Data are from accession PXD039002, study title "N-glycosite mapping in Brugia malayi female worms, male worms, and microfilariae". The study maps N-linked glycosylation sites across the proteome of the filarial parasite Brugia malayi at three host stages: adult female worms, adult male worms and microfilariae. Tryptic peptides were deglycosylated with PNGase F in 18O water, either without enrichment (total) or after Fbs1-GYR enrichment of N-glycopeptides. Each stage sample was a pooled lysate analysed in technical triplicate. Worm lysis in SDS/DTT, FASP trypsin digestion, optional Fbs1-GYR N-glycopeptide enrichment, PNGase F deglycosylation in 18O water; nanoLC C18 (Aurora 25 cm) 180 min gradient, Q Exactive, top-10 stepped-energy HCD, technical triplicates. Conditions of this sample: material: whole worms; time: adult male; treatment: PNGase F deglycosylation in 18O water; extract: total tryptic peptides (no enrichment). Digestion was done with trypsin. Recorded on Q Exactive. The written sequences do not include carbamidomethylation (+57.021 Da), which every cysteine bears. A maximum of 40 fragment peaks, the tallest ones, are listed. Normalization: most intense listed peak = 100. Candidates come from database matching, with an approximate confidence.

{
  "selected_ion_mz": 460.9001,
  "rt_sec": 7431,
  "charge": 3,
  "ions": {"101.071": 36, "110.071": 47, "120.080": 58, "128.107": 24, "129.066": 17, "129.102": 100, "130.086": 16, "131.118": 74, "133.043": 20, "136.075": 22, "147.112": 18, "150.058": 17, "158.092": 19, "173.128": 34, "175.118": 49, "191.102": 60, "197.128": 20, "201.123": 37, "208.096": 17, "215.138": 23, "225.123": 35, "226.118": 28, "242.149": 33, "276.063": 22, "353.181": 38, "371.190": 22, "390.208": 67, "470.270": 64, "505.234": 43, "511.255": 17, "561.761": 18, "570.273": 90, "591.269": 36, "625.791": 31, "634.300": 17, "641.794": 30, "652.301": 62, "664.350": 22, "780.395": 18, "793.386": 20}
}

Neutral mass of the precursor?
1379.678 Da; that is (m/z − 1.00728) times 3.

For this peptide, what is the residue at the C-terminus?
R (arginine).

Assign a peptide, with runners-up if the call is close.
- LQSGTNKFDSQR (very high, 99%)

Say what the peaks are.
Imm-Q = 101.071, Imm-F = 120.080, y1-NH3 = 158.092, y1 = 175.118, b2-NH3 = 225.123, b2 = 242.149, y3 = 390.208, y4 = 505.234, y10-NH3^2+ = 561.761, y10^2+ = 570.273, y11-NH3^2+ = 625.791, y11^2+ = 634.300, y5 = 652.301, y6 = 780.395

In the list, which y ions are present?
y1, y3, y4, y5, y6, y10 and y11.

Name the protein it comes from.
BMA-UNC-87, isoform b (Bma-unc-87, A0A5S6PJF5), residues 98 to 109.